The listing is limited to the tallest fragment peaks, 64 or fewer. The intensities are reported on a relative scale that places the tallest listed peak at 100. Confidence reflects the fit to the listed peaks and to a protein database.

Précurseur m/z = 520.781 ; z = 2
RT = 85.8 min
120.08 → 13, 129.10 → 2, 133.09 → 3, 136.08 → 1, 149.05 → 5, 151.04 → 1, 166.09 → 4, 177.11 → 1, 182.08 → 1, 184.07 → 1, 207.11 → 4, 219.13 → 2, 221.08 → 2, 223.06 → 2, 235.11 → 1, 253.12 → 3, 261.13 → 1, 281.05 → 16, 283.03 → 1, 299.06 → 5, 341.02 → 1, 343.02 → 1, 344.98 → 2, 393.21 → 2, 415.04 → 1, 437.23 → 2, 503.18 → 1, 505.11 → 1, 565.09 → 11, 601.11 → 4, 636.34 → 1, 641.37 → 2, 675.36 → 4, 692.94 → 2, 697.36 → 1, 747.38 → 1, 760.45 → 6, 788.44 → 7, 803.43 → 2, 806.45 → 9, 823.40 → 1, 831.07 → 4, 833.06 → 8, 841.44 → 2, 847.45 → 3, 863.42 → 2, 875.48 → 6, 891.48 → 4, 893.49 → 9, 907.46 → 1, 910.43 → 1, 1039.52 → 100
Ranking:
* FSGIRNISF [99%]
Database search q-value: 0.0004
Protein: Disintegrin and metalloproteinase domain-containing protein 10 (ADAM10, O14672)
Location: 262-270
Protein's organism: Homo sapiens
Precursor neutral mass: 1039.547 Da
Residues the ladder does not order: G3-I4, R5-N6
Fragment ions:
mz,ion
120.08,immonium F
166.09,y1
207.11,a2
235.11,b2
253.12,y2
636.34,y5
675.36,b6
760.45,a7
788.44,b7
806.45,y7
875.48,b8
893.49,y8

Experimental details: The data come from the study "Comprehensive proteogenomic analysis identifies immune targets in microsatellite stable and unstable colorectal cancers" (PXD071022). This sample is of Homo sapiens origin. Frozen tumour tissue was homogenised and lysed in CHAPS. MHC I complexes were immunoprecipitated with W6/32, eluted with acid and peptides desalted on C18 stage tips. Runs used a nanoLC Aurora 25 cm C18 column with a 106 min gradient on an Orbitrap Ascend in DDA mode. Sample details: material: primary tumor tissue (colon); clinical group: colorectal signet ring cell carcinoma; extract: HLA class I peptides (W6/32 immunoprecipitation). Protease treatment was omitted before the peptides were measured. Instrument: Orbitrap Ascend.